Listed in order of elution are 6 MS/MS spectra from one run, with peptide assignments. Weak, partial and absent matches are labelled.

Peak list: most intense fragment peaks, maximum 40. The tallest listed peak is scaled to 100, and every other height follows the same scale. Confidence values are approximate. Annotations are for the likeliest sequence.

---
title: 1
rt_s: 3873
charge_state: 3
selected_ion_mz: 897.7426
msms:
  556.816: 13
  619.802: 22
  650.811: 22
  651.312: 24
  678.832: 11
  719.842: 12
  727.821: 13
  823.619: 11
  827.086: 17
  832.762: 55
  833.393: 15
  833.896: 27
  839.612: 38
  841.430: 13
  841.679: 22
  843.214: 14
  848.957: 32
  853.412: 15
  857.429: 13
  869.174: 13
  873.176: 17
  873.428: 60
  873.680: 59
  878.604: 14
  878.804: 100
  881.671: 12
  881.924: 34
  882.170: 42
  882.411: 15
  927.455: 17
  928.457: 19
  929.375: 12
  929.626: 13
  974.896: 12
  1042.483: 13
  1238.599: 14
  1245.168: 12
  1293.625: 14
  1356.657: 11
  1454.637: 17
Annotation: 927.455 (y5) | 1042.483 (y6) | 650.811 (b9-H3PO4++) | 833.393 (b12-H3PO4++) | 651.312 (b9-H3PO4++ iso1) | 833.896 (b12-H3PO4++ iso1) | 928.457 (y5 iso1)
Proposed peptide: [+229.1629]-NRDDIC[+57.0215]LS[+79.9663]DHIDYC[+57.0215]NNK[+229.1629] picked at isotope +1
ID confidence: 0.60
Also possible: none found

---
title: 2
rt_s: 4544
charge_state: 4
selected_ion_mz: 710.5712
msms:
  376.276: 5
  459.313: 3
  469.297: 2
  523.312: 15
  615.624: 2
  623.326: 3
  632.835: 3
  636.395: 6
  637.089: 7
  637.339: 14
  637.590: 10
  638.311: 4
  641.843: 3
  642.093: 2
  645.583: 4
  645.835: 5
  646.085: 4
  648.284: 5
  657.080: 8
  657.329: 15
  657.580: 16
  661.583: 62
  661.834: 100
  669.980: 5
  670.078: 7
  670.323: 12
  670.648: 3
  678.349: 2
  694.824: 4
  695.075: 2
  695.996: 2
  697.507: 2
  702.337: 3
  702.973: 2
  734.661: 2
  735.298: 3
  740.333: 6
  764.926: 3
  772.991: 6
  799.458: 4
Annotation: 376.276 (y1) | 523.312 (y2) | 636.395 (y3) | 799.458 (y4) | 764.926 (y8++) | 623.326 (y11+++) | 734.661 (y13+++) | 638.311 (b4) | 735.298 (b14+++) | 772.991 (b15+++) | 459.313 (y2-CH4SO) | 469.297 (b3-H3PO4)
Proposed peptide: [+229.1629]-GS[+79.9663]IAS[+79.9663]S[+79.9663]SHDK[+229.1629]ENEYIM[+15.9949]K[+229.1629]
ID confidence: 0.30
Also possible: [+229.1629]-GS[+79.9663]IAS[+79.9663]SS[+79.9663]HDK[+229.1629]ENEYIM[+15.9949]K[+229.1629], probability 0.30; [+229.1629]-GS[+79.9663]IASS[+79.9663]S[+79.9663]HDK[+229.1629]ENEYIM[+15.9949]K[+229.1629], probability 0.25
The peaks do not settle the modification site.

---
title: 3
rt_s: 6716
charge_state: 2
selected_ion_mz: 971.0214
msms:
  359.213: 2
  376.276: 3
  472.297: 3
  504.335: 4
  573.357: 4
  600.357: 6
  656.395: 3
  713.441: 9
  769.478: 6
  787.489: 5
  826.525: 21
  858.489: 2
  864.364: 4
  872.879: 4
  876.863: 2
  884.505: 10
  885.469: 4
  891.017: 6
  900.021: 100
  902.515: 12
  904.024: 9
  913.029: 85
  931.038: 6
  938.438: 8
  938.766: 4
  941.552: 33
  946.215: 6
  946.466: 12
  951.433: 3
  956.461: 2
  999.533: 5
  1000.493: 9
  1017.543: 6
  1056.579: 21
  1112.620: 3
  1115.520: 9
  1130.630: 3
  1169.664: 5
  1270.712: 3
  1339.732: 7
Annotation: 376.276 (y1) | 504.335 (y2) | 885.469 (y5) | 1000.493 (y6) | 1115.520 (y7) | 359.213 (b1) | 472.297 (b2) | 600.357 (b3) | 713.441 (b4) | 826.525 (b5) | 941.552 (b6) | 1056.579 (b7) | 1169.664 (b8) | 573.357 (y3-H2O) | 787.489 (y5-H3PO4) | 902.515 (y6-H3PO4) | 1017.543 (y7-H3PO4) | 1130.630 (y8-H3PO4) | 1339.732 (b10-H3PO4)
Proposed peptide: [+229.1629]-EIQILN[+0.9840]DLT[+79.9663]SQK[+229.1629]
ID confidence: 0.90
Also possible: none found
Bond coverage: 10 of 11

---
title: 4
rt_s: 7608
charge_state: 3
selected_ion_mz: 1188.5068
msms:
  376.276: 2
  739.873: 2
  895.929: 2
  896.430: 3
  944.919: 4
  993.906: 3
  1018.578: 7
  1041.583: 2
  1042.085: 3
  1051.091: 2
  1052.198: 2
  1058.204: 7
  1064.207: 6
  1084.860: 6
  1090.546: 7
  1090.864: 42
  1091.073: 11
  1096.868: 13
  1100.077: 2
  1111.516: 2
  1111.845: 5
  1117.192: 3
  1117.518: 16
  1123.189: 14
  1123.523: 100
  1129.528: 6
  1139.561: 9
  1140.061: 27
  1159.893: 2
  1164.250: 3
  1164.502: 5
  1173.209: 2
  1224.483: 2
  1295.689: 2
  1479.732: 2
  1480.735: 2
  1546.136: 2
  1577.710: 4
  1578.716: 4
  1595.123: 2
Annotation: 376.276 (y1) | 993.906 (y11++) | 1018.578 (b7) | 1295.689 (b9) | 1577.710 (b11) | 739.873 (y8-H3PO4++) | 944.919 (y11-H3PO4++) | 1224.483 (y15-H3PO4++) | 1479.732 (b11-H3PO4) | 1480.735 (b11-H3PO4 iso1) | 1578.716 (b11 iso1)
Proposed peptide: [+229.1629]-VYGILQDYNS[+79.9663]DS[+79.9663]NES[+79.9663]EHS[+79.9663]NEK[+229.1629]K[+229.1629]
ID confidence: 0.60
Also possible: none found

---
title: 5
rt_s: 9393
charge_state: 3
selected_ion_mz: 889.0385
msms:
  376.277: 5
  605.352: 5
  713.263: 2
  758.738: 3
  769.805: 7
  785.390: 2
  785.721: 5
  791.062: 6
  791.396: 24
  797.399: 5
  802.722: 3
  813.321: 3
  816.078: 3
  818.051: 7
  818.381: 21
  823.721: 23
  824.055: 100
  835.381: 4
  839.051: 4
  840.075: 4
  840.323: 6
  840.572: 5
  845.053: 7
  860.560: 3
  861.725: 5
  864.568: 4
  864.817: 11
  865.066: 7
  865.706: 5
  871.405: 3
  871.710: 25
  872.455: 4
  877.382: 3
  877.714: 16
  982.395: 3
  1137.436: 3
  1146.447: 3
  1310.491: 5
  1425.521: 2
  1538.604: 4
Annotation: 376.277 (y1) | 605.352 (b3)
Proposed peptide: [+229.1629]-DFLPS[+79.9663]NLS[+79.9663]RT[+79.9663]FNNM[+15.9949]S[+79.9663]K[+229.1629]
ID confidence: 0.45
Also possible: none found

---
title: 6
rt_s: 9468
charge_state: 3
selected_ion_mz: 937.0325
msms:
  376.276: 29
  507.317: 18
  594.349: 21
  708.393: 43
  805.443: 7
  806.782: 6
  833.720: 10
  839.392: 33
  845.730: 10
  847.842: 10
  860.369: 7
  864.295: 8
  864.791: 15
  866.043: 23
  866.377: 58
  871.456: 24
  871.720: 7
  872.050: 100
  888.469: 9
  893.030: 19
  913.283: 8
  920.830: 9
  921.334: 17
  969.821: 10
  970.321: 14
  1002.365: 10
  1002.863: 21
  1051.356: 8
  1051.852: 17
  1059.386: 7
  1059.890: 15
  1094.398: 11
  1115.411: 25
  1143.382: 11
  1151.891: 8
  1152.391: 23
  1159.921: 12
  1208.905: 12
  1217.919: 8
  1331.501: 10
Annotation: 376.276 (y1) | 507.317 (y2) | 594.349 (y3) | 708.393 (y4) | 871.456 (y5) | 847.842 (y11++) | 1115.411 (b8) | 1331.501 (b10-H3PO4)
Proposed peptide: [+229.1629]-SSNDS[+79.9663]DAES[+79.9663]FNS[+79.9663]DLYNSMK[+229.1629]
ID confidence: 0.50
Also possible: [+229.1629]-S[+79.9663]SNDSDAES[+79.9663]FNS[+79.9663]DLYNSMK[+229.1629], probability 0.20; [+229.1629]-SS[+79.9663]NDSDAES[+79.9663]FNS[+79.9663]DLYNSMK[+229.1629], probability 0.15
The peaks do not settle the modification site.

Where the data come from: Origin (species): Plasmodium falciparum 3D7. Sample details: strain: 3D7 DiCre PP7-HA:loxP; material: schizonts (saponin-lysed parasite pellet); medium: RPMI 1640 with Albumax II in human erythrocytes; extract: SMOAC phosphopeptide enrichment, basic reversed-phase fractionation; tmt channels: vehicle (DMSO) vs rapamycin-induced PP7 disruption, 5 each; fraction: fraction 4. Enzymatic digestion was performed using trypsin. These are CID spectra acquired on Orbitrap Eclipse.